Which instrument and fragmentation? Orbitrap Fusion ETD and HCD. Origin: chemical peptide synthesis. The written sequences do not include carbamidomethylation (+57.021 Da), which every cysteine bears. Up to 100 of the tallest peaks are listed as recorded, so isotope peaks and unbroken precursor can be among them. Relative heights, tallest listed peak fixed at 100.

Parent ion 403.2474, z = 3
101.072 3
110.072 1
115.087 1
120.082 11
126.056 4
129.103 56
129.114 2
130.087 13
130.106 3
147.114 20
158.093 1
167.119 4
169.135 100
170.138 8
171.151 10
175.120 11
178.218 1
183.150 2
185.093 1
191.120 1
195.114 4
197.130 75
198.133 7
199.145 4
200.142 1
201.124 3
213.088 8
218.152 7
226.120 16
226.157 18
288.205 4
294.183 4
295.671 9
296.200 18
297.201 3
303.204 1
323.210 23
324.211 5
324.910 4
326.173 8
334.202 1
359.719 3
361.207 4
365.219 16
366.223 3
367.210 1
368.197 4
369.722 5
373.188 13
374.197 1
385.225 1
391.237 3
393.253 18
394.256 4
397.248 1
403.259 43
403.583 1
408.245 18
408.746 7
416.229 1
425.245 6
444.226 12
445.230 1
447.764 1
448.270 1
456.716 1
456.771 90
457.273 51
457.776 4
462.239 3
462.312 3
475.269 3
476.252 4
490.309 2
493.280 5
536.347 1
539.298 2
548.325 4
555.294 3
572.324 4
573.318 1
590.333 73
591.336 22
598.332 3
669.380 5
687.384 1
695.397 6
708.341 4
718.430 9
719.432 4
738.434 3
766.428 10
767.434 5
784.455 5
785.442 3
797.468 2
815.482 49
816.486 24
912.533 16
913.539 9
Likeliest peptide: PVVPPKPQFAK
Confidence in the match: near certain
Modifications: none
Elemental formula: C59H94N14O13
Error: +6.5 ppm
Backbone bonds with an ion: 9 of 10
Specificity: one end was not made by the enzyme
Peak labels: 147.114 = y1, 218.152 = y2, 365.219 = y3, 493.280 = y4, 590.333 = y5, 295.671 = y5^2+, 718.430 = y6, 359.719 = y6^2+, 815.482 = y7, 408.245 = y7^2+, 912.533 = y8, 456.771 = y8^2+, 197.130 = b2, 296.200 = b3, 393.253 = b4, 490.309 = b5, 129.103 = y1-H2O, 130.087 = y1-NH3, 200.142 = y2-H2O, 201.124 = y2-NH3, 475.269 = y4-H2O, 476.252 = y4-NH3, 169.135 = a2, 462.312 = a5, 397.248 = p-H2O^3+, 167.119 = internal PP-CO, 171.151 = internal VV-CO, 195.114 = internal PP, 199.145 = internal VV, 226.120 = internal PQ, 226.157 = internal PK, 294.183 = internal VPP, 323.210 = internal PPK, 373.188 = internal PQF, 444.226 = internal PQFA, 548.325 = internal PPKPQ, 598.332 = internal PKPQF, 669.380 = internal PKPQFA, 695.397 = internal PPKPQF, 101.072 = imm. Q, 120.082 = imm. F, 130.106 = y1-H2O isotope, 170.138 = a2 isotope, 198.133 = b2 isotope, 297.201 = b3 isotope, 324.211 = internal PPK isotope, 366.223 = y3 isotope, 374.197 = internal PQF isotope, 394.256 = b4 isotope, 408.746 = y7^2+ isotope, 445.230 = internal PQFA isotope, 457.273 = y8^2+ isotope, 457.776 = y8^2+ 2nd isotope, 591.336 = y5 isotope, 719.432 = y6 isotope, 816.486 = y7 isotope, 913.539 = y8 isotope